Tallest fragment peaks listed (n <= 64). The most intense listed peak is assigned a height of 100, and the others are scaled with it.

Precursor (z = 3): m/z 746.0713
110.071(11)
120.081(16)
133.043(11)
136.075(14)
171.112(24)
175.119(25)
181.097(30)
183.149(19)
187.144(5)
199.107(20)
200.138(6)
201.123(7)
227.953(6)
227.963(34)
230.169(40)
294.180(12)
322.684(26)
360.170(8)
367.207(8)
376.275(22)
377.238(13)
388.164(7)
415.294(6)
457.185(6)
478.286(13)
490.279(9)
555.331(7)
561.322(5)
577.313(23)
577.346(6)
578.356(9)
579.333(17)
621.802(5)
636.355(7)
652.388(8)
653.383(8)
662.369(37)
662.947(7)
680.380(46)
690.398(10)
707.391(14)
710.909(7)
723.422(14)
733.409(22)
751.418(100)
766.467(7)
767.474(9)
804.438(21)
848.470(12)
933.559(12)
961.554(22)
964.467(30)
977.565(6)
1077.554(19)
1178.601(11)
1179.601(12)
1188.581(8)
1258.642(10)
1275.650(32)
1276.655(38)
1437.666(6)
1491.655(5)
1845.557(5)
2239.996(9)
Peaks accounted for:
120.08,immonium F
133.04,immonium C(cam)
171.11,int. PT-CO
175.12,y1
181.10,int. PT-H2O
199.11,int. PT
201.12,int. IS
230.17,tag ion
360.17,y3-NH3
377.24,b1
388.16,int. LC[Carbamidomethyl]N
478.29,b2
490.28,y4
561.32,b3-H2O
577.31,y5
579.33,b3
652.39,a4
662.37,b4-H2O
680.38,b4
690.40,y6
723.42,a5
733.41,b5-H2O
751.42,b5
804.44,y7
848.47,b6
933.56,a7
961.55,b7
964.47,y8
1077.55,y9
1178.60,y10
1179.60,y10 isotope
1275.65,y11
1276.66,y11 isotope
Shortlist:
1) [TMT6plex]-FTTTAPIPTLC[Carbamidomethyl]NISLMAR (confident)
Modified residues: a TMT 6/10/11-plex tag on the N-terminus and carbamidomethylation on C11
Precursor error: -1.7 ppm
Bonds covered: 15 of 17
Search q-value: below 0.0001
Protein: Lethal (3) 80Fj, isoform A (l(3)80Fj, Q7PLL6)
Location: 523-540
Species: Drosophila melanogaster
Residues whose order the peaks leave open: L15-A17

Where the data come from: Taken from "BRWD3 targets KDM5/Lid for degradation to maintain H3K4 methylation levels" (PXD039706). Organism(s): Drosophila melanogaster. The sample: material: embryos; time: 18-24 h after egg laying; extract: anti-HA immunoprecipitation; mixed conditions: BRWD3-HA IP and Oregon-R control IP, 3 replicates each. The proteins underwent trypsin digestion. MS/MS on Orbitrap Fusion, fragmentation by HCD.